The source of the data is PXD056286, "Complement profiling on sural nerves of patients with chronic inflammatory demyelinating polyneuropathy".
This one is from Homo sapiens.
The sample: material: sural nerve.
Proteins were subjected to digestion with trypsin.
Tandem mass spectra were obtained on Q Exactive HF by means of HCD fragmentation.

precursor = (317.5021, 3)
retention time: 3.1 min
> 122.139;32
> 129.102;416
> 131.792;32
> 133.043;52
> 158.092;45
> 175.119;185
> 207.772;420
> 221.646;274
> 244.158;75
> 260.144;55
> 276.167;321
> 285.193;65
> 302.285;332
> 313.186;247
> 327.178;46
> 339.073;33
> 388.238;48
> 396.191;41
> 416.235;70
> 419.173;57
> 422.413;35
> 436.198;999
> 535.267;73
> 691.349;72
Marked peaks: y1+ at 175.119 | y2+ at 276.167 | y3+ at 436.198 | y4+ at 535.267 | b2+ at 260.144 | b4+ at 416.235 | y1-NH3+ at 158.092 | y3-NH3+ at 419.173 | a4+ at 388.238 | int(KGV) at 285.193 | imm(C(cam)) at 133.043
Proposed peptide: MKGVVC(cam)TR
Confidence: 0.98
Other candidates: none
Mods: carbamidomethylation on C6
Molecular formula: C38H71N13O11S2
Calculated monoisotopic mass: 949.4837 Da
Error: +0.8 ppm
Order not shown by the fragments: M1-K2, G3-V4